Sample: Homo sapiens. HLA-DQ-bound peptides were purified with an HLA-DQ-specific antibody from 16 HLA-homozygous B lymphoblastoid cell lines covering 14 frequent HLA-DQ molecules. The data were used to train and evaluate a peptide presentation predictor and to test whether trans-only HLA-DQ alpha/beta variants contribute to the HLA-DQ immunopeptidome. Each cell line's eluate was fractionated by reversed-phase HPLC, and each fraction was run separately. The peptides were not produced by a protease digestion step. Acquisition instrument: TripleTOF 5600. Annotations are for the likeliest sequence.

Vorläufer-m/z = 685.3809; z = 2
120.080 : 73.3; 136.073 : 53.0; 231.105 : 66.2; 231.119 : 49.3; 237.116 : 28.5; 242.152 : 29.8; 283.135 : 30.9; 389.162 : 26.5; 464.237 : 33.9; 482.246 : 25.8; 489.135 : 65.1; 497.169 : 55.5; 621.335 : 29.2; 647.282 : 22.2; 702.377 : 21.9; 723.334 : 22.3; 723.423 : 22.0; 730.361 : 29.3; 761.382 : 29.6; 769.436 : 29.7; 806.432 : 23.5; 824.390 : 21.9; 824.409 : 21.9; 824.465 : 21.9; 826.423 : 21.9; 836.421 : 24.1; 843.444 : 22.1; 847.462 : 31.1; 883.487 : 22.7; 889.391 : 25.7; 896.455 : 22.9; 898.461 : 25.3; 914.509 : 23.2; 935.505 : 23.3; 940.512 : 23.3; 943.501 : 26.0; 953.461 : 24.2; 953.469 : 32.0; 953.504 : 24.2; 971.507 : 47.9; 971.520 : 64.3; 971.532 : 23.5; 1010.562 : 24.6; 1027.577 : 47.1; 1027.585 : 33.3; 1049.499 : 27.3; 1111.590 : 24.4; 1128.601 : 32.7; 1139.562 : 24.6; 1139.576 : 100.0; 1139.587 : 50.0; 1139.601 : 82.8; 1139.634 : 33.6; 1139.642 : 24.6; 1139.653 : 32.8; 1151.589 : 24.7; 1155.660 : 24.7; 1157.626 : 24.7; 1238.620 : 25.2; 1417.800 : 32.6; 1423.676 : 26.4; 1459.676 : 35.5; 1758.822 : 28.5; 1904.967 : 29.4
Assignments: 883.487 [y8+], 940.512 [y9+], 1027.577 [y10+], 1128.601 [y11+], 621.335 [y12++], 242.152 [b3+], 824.409 [b9+], 971.507 [b10+], 1139.587 [b12+], 1238.620 [b13+], 806.432 [b9-H2O+], 953.469 [b10-H2O+], 943.501 [a10+], 1111.590 [a12+], 120.080 [imm F]
Ranked matches:
* GALTSGVHTFPAVL 99%
Mods: none | Monoisotopic mass: 1368.7402 Da | Intensity explained: 24% | Backbone bonds with an ion: 9 of 13 | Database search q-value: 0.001 | Order not shown by the fragments: G1-A2, V7-T9, P11-A12